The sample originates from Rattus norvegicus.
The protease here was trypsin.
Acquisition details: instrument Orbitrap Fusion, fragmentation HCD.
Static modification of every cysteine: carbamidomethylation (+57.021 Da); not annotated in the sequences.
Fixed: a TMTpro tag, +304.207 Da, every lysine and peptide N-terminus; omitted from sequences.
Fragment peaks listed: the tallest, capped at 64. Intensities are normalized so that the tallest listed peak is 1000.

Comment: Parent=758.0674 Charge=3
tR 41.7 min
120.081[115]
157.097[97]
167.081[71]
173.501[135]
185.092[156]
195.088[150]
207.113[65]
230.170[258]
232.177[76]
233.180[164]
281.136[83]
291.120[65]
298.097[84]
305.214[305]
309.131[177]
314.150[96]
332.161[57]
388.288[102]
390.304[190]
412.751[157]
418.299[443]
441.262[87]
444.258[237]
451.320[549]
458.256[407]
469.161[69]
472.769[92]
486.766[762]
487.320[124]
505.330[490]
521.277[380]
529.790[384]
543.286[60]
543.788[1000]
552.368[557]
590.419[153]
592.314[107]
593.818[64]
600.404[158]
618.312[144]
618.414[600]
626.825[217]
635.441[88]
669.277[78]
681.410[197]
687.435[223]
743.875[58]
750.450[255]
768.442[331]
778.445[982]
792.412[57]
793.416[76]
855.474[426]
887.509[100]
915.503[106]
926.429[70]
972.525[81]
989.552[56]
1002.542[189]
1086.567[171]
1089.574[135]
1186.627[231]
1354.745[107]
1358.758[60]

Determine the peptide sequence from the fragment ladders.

The precursor sits at m/z 758.0674 with charge 3+, so the neutral mass is 2271.180 Da.

y series | from C-terminus | start H2O + H+ (19.018):
y1 451.320: +432.302 = K(+304.21)
y2 552.368: +101.048 = T
y3 681.410: +129.042 = E
y4 768.442: +87.032 = S
y5 855.474: +87.032 = S
y6 1002.542: +147.068 = F
y7 1089.574: +87.032 = S
y8 1186.627: +97.053 = P
Remainder from the last y ion to MH+: 1085.56 = residues not identified by this step

Reading from the N-terminal end, the b series starts at a proton (1.007):
b1 418.299: +417.292 = L/I with the terminal +304.21
b2 505.330: +87.031 = S
b3 618.414: +113.084 = L/I
b4 778.445: +160.031 = C(+57.02)
b5 915.503: +137.058 = H
b6 972.525: +57.022 = G
b7 1086.567: +114.042 = N

Matched peptide: ISLCHGNPSFSSETK. Calculated mass: 2271.181 Da. The ladders do not distinguish L from I.

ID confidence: 99%
Marked peaks: [(451.32, "y1"), (552.37, "y2"), (681.41, "y3"), (768.44, "y4"), (855.47, "y5"), (1002.54, "y6"), (1089.57, "y7"), (1186.63, "y8"), (593.82, "y8++"), (418.30, "b1"), (505.33, "b2"), (618.41, "b3"), (778.45, "b4"), (915.50, "b5"), (458.26, "b5++"), (972.53, "b6"), (486.77, "b6++"), (1086.57, "b7"), (543.79, "b7++"), (592.31, "b8++"), (487.32, "b2-H2O"), (600.40, "b3-H2O"), (626.83, "b9-H2O++"), (743.88, "b11-H2O++"), (390.30, "a1"), (590.42, "a3"), (750.45, "a4"), (887.51, "a5"), (157.10, "PS-CO internal"), (167.08, "PS-H2O internal"), (185.09, "PS internal"), (195.09, "HG internal"), (298.10, "CH internal"), (309.13, "HGN internal"), (314.15, "PSF-H2O internal"), (332.16, "PSF internal"), (469.16, "CHGN internal"), (120.08, "imm. F"), (305.21, "cleaved tag")]